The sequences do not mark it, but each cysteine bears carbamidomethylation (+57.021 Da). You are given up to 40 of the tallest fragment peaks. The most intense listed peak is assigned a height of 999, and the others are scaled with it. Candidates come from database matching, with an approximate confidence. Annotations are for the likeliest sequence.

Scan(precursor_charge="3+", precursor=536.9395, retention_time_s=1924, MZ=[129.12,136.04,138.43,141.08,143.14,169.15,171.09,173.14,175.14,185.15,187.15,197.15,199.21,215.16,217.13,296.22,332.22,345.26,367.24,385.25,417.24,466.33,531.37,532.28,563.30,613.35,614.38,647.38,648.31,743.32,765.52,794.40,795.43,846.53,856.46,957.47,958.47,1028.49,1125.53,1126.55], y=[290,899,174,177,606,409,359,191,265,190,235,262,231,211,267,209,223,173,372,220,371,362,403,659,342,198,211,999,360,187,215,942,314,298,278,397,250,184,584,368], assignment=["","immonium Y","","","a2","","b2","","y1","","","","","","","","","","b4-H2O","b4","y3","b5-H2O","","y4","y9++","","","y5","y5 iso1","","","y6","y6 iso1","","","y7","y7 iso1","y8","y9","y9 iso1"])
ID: AVITVPAYFDDNQR, 0.99
Elemental formula: C72H109N19O23; Precursor mass error: +1.4 ppm; Intensity explained: 64%; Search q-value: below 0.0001; Protein's organism: Nitrosopumilus maritimus; Measured neutral mass: 1607.797 Da

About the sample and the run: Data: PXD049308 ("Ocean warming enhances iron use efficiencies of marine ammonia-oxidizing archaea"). Derived from Nitrosopumilus maritimus SCM1. Sample details: strain: SCM1; material: whole cells; medium: trace metal clean medium with 1 mM ammonia. Digested with trypsin. Mass spectrometer used: Orbitrap Fusion. Expect fragment mass errors of up to 0.5 m/z.